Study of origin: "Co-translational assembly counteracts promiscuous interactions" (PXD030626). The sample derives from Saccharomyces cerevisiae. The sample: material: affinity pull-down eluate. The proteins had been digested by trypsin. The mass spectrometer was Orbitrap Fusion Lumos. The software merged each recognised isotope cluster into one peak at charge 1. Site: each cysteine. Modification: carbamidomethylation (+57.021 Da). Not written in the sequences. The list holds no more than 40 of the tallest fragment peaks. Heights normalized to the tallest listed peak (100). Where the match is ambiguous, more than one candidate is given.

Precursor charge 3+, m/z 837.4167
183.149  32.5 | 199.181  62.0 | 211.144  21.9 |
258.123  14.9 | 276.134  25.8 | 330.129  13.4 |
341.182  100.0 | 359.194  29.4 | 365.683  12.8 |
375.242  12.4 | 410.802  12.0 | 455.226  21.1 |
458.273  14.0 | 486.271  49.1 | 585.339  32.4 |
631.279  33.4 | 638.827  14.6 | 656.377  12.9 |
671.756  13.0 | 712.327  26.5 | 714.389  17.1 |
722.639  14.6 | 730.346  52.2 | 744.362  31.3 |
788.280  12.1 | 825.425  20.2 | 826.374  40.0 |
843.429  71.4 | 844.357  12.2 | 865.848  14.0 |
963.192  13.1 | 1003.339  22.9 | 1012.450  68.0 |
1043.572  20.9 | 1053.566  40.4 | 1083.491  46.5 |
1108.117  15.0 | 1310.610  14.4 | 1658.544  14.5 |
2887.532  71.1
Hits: unknown
Observed mass: 2509.228 Da